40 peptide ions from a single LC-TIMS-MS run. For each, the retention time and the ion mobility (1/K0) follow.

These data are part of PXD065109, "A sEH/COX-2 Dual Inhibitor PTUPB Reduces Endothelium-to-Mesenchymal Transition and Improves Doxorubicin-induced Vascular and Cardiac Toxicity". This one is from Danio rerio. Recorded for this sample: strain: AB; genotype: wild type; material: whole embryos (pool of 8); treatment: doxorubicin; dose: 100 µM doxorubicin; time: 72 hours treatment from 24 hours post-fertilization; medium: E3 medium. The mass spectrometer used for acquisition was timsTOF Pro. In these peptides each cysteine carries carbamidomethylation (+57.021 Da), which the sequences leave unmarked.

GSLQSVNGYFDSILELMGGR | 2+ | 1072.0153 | 68.3 min | 1.177
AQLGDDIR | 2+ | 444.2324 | 24.8 min | 0.774
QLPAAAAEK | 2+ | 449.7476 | 22.2 min | 0.786
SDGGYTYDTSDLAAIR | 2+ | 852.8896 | 60.2 min | 1.027
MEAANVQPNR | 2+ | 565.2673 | 21.7 min | 0.832
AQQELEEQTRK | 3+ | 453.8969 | 18.5 min | 0.737
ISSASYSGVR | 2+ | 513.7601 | 23.4 min | 0.793
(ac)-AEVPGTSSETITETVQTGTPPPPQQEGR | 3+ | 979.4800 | 44.2 min | 1.077
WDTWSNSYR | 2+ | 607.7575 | 66.9 min | 0.863
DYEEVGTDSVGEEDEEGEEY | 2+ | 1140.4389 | 37.0 min | 1.124
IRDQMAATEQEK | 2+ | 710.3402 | 20.5 min | 0.940
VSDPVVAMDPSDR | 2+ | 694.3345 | 59.2 min | 0.937
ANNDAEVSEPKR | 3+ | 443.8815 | 18.5 min | 0.754
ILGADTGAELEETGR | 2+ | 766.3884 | 60.3 min | 0.976
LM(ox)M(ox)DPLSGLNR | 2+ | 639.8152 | 63.6 min | 0.893
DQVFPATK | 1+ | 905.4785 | 26.7 min | 1.072
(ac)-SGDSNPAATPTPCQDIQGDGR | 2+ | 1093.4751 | 33.4 min | 1.147
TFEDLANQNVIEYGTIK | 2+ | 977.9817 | 66.9 min | 1.128
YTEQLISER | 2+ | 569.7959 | 58.5 min | 0.869
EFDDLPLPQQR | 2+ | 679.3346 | 66.8 min | 0.903
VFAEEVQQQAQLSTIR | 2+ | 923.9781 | 66.6 min | 1.098
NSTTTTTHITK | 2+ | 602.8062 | 17.5 min | 0.862
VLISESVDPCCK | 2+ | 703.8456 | 60.0 min | 0.953
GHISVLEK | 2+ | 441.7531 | 24.4 min | 0.798
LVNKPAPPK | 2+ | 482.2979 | 20.4 min | 0.780
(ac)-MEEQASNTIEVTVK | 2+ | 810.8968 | 47.8 min | 1.098
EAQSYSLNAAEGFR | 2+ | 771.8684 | 60.3 min | 0.995
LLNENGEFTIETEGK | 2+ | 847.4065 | 66.6 min | 1.042
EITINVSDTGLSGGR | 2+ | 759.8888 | 62.6 min | 0.980
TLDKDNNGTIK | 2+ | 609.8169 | 18.7 min | 0.898
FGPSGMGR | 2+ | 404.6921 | 25.6 min | 0.724
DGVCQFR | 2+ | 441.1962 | 24.2 min | 0.749
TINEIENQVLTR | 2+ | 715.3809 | 65.1 min | 0.967
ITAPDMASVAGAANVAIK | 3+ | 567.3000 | 66.9 min | 0.893
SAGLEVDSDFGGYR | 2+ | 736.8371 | 63.6 min | 0.957
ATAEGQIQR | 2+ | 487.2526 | 18.5 min | 0.793
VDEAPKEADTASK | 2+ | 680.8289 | 18.3 min | 0.931
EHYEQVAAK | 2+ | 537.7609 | 18.6 min | 0.847
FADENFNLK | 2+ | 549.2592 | 66.7 min | 0.839
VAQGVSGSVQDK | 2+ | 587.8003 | 20.2 min | 0.857